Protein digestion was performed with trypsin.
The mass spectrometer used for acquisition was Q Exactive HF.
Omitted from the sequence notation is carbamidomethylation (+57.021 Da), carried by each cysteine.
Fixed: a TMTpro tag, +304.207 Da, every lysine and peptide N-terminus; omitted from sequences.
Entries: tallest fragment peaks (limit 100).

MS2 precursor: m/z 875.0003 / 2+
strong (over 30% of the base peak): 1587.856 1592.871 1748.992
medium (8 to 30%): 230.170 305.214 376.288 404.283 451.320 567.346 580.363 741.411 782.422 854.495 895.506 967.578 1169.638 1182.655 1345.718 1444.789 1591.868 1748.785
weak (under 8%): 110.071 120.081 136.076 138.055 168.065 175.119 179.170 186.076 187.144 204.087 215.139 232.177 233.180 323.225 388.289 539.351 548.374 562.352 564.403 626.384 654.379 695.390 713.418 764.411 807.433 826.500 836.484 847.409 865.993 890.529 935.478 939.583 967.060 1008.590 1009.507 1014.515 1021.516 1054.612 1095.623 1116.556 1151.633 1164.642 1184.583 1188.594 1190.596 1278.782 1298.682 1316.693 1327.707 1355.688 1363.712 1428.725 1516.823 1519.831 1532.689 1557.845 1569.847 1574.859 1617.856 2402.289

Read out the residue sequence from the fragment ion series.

The uncharged mass of the precursor at m/z 875.0003 (2+) is 1747.986 Da.

The y series goes from the C-terminus, and its starting value is water plus a proton (19.018):
y1 451.320: +432.302 = K(+304.21)
y2 580.363: +129.043 = E
y3 695.390: +115.027 = D
y4 782.422: +87.032 = S
y5 895.506: +113.084 = L/I
y6 1008.590: +113.084 = L/I
y7 1095.623: +87.033 = S
y8 1182.655: +87.032 = S
y9 1345.718: +163.063 = Y
Last y ion to whole peptide (MH+): 403.28 = V with the terminal +304.21

Reading the b ions from the N-terminus, with a proton (1.007) as the start:
b1 404.283: +403.276 = V with the terminal +304.21
b2 567.346: +163.063 = Y
b3 654.379: +87.033 = S
b4 741.411: +87.032 = S
b5 854.495: +113.084 = L/I
b6 967.578: +113.083 = L/I
b7 1054.612: +87.034 = S
b8 1169.638: +115.026 = D
b9 1298.682: +129.044 = E
Delta (MH+ - H2O - last b): 432.30 = K(+304.21)

Assigned peptide VYSSLLSDEK, theoretical mass 1747.985 Da. These steps cannot tell L from I.

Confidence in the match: very high
Assigned peaks:
m/z 136.08: imm. Y
m/z 305.21: whole tag
m/z 376.29: a1
m/z 404.28: b1
m/z 451.32: y1
m/z 539.35: a2
m/z 562.35: y2-H2O
m/z 567.35: b2
m/z 580.36: y2
m/z 626.38: a3
m/z 654.38: b3
m/z 695.39: y3
m/z 713.42: a4
m/z 741.41: b4
m/z 764.41: y4-H2O
m/z 782.42: y4
m/z 826.50: a5
m/z 836.48: b5-H2O
m/z 854.50: b5
m/z 865.99: precursor-H2O(2+)
m/z 895.51: y5
m/z 939.58: a6
m/z 967.58: b6
m/z 1008.59: y6
m/z 1054.61: b7
m/z 1095.62: y7
m/z 1151.63: b8-H2O
m/z 1164.64: y8-H2O
m/z 1169.64: b8
m/z 1182.66: y8
m/z 1298.68: b9
m/z 1327.71: y9-H2O
m/z 1345.72: y9
m/z 1748.99: precursor